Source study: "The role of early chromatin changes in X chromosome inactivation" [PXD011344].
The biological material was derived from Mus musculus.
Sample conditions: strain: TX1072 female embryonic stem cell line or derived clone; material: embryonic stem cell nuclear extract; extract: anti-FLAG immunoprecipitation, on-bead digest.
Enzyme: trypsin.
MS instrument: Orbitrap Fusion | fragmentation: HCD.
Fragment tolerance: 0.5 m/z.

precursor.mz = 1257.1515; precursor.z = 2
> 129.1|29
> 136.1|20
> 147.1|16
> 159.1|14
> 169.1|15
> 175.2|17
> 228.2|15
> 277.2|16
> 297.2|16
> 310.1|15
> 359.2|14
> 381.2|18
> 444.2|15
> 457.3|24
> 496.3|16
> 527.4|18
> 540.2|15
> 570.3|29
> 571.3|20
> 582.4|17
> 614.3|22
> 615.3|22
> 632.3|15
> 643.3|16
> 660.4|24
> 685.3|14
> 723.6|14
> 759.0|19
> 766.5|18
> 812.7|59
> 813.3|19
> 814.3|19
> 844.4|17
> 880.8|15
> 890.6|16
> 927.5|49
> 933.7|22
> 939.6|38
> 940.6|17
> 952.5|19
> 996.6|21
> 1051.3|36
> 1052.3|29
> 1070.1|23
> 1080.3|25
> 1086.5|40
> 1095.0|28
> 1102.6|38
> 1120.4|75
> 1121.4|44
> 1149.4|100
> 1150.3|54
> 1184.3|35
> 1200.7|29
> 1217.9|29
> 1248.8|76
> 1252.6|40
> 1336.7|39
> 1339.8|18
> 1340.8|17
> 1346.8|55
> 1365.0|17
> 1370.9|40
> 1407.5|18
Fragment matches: 147.1 (y1 +K), 310.1 (y2 +Y), 457.3 (y3 +F), 570.3 (y4 +L), 685.3 (y5 +D), 927.5 (y7 +LE), 1200.7 (y20 2+), 277.2 (b2 +IY), 660.4 (b6), 844.4 (b8 +PS), 1102.6 (b19 2+), 1184.3 (b20 2+ +Y), 129.1 (y1-H2O), 643.3 (b6-NH3), 632.3 (a6), 136.1 (Y immonium)
Proposed peptides:
  IYVGNLPSDVREKDLEDLFYK (confidence 99%)
Elemental formula: C115H177N27O36; Theoretical neutral mass: 2512.2850 Da; Bond coverage: 10 of 20; Protein match: Serine/arginine-rich splicing factor 9 (Srsf9, Q9D0B0); Protein positions: 17-37; Precursor neutral mass: 2512.288 Da